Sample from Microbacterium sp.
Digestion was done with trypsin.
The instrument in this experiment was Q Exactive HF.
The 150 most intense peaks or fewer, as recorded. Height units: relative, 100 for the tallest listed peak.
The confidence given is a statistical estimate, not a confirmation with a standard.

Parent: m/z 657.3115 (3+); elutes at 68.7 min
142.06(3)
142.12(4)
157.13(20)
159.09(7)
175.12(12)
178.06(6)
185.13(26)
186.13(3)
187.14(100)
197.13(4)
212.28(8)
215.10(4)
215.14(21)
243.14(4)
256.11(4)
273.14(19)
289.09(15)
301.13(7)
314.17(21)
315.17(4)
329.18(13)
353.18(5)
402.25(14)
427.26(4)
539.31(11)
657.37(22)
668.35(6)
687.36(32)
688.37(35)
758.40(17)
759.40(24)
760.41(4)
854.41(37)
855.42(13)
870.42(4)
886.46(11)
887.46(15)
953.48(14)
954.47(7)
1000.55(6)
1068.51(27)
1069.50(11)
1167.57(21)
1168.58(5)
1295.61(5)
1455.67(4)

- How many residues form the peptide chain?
  Number of residues: 17.

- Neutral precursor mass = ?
  M = (m/z − 1.00728) × 3 = 1968.913 Da.

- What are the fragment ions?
  175.12 [y1], 402.25 [y4], 539.31 [y5], 668.35 [y6], 854.41 [y8], 953.48 [y9], 1068.51 [y10], 1167.57 [y11], 1295.61 [y12], 1455.67 [y13], 215.14 [b2], 329.18 [b3], 197.13 [b2-H2O], 187.14 [a2], 215.10 [int VD], 273.14 [int NW-CO], 289.09 [int C(+57.02)Q], 301.13 [int NW], 159.09 [W immonium], 855.42 [y8 M+1], 954.47 [y9 M+1]

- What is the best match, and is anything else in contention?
  1. TINWC(+57.02)QVDVGEEHGGIR (very strong, 99%)
Further peaks fit a co-eluting peptide: ALELQAPGVMQR (2+, m/z 656.86): 185.13 [b2], 314.17 [b3], 427.26 [b4], 687.36 [y6], 758.40 [y7], 886.46 [y8]